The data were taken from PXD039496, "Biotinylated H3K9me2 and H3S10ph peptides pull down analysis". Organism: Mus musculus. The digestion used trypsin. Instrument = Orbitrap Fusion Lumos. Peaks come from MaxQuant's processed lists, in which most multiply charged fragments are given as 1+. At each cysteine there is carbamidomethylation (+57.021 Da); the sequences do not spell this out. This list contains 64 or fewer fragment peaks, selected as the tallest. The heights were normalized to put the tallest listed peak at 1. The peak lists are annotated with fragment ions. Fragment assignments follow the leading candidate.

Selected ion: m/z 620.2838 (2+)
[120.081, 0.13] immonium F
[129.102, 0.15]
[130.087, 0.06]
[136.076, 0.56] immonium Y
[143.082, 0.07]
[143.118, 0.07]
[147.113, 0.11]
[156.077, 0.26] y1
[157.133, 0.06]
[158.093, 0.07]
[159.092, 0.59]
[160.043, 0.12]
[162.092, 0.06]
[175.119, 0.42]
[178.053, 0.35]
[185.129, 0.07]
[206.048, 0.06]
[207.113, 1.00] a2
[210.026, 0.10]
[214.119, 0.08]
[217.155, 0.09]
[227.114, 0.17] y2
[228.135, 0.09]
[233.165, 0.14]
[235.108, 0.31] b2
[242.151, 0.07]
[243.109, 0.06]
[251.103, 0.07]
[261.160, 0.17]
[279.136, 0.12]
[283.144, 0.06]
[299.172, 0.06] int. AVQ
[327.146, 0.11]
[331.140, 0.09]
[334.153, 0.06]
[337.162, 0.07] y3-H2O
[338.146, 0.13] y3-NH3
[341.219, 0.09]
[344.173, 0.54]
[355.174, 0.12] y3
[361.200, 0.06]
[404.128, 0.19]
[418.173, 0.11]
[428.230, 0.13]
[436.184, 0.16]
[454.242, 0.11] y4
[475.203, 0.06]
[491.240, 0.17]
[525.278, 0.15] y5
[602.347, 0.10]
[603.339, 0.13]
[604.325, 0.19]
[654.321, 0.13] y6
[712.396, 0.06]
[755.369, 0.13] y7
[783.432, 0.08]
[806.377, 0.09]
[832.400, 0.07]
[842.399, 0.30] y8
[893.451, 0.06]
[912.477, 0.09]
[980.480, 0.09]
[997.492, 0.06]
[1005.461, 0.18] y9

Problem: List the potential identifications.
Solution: SFYSTEAVQAH (confidence 0.99)

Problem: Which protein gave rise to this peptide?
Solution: Cytoplasmic 60S subunit biogenesis factor ZNF622 (Znf622, Q91VY9), residues 313 to 323 (not unique: other genes encoding it, 1).

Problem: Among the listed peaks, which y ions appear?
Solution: y1, y2, y3, y4, y5, y6, y7, y8 and y9.

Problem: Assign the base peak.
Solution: The ion a2 accounts for m/z 207.113: the first 2 residues (SF), charge 1+, minus CO.